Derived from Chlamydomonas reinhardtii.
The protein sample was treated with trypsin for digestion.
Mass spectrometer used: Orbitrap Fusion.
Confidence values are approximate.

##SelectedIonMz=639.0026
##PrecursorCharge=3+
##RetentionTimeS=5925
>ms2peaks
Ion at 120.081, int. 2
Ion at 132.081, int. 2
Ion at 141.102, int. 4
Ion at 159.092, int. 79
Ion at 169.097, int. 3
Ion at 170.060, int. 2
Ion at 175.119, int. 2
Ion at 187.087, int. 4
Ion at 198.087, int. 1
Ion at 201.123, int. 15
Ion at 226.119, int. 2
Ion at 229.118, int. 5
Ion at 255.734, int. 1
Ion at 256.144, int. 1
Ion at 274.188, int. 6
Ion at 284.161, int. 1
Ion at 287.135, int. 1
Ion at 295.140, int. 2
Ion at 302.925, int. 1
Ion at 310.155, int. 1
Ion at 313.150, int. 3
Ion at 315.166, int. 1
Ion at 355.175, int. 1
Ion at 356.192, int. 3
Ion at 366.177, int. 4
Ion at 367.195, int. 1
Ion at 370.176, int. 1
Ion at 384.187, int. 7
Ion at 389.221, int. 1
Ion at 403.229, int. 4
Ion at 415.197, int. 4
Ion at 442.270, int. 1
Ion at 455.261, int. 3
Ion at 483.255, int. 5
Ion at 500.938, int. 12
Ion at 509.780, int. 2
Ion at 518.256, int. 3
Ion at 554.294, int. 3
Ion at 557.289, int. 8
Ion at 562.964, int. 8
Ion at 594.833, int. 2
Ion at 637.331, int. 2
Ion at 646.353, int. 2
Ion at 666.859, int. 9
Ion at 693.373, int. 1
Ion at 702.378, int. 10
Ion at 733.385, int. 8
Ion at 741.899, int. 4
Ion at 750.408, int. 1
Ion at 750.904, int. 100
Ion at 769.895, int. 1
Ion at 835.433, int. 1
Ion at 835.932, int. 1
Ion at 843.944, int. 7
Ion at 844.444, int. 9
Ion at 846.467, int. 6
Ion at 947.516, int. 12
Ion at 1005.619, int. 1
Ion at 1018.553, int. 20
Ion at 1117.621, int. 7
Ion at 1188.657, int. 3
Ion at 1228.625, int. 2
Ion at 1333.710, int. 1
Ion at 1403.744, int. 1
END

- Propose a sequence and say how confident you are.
  1. DLWPAGSAVATLSKDEVR	99%

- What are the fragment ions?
  750.904: y15²⁺, 159.092: W immonium, 1018.553: y9, 201.123: a2, 500.938: y15³⁺, 947.516: y8, 702.378: y14²⁺, 844.444: y16²⁺ isotope, 666.859: y13²⁺, 733.385: y6, 562.964: y16³⁺, 843.944: y16²⁺, 384.187: int. PAGSA, 1117.621: y10, 846.467: y7, 274.188: y2, 229.118: b2, 483.255: int. PAGSAV, 415.197: b3, 741.899: y15-H2O²⁺, 403.229: y3, 141.102: int. PA-CO, 1188.657: y11, 169.097: int. PA, 313.150: int. PAGS, 518.256: y4, 594.833: y11²⁺, 175.119: y1, 226.119: int. PAG, 646.353: y5, 509.780: y9²⁺, 315.166: y5-NH3²⁺, 835.932: y16-NH3²⁺ isotope, 693.373: y14-H2O²⁺, 287.135: int. AGSA, 367.195: y6²⁺, 835.433: y16-NH3²⁺, 355.175: int. WPA, 1403.744: y14